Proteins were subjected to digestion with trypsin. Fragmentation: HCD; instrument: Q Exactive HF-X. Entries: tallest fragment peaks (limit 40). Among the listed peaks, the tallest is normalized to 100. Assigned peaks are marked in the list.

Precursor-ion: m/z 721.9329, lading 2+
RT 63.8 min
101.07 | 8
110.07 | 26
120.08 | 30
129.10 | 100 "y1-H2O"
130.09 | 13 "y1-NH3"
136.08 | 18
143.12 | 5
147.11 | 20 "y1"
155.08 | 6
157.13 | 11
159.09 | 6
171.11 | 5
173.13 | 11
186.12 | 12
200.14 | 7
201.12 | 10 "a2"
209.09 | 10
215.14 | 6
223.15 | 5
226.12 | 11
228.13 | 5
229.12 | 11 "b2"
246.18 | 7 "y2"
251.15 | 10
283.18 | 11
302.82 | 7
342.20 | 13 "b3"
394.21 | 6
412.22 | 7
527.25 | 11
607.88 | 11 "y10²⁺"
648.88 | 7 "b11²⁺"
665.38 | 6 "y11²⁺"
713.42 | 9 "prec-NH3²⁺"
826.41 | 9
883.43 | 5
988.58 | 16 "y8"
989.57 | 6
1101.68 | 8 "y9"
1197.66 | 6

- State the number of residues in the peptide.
  It has 12 residues.

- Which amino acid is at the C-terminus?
  Residue: lysine (K).

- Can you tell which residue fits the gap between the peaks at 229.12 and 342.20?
  The residue mass of leucine or isoleucine (L/I) is 113.08, which matches the gap of 113.08.

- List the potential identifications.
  {"IDILTELRDKVK": "99%"}

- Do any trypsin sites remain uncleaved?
  Missed cleavage count: 2; located after R8 and K10.

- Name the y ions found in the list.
  y1, y2, y8, y9, y10 and y11.

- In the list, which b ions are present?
  b2, b3 and b11.

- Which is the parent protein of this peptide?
  Kinesin-like protein KIF2A (Kif2a, P28740), residues 670 to 681.